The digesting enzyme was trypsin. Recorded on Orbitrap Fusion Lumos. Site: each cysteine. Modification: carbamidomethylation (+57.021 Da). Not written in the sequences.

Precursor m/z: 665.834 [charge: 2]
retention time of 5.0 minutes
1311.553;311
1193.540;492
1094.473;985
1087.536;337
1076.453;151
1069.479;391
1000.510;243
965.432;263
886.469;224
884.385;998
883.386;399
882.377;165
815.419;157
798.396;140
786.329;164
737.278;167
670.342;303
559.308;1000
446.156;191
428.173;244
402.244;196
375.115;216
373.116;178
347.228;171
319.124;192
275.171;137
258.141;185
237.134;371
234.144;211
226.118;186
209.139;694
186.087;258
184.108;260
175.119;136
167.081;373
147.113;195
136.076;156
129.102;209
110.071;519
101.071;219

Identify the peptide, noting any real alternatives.
GSVSNAQQPDLSK
ID confidence: 99%
Not ruled out: -

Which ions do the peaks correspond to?
101.071,immonium Q
129.102,y1-H2O
147.113,y1
226.118,b3-H2O
234.144,y2
347.228,y3
428.173,b5-NH3
559.308,y5
670.342,y6-NH3
798.396,y7-NH3
815.419,y7
886.469,y8
1000.510,y9
1087.536,y10

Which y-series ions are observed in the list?
y1, y2, y3, y5, y7, y8, y9 and y10.

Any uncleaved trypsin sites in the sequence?
Count: 0.

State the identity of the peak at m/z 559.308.
At m/z 559.308 the ion is y5, which denotes the last 5 residues (PDLSK), charge 1+.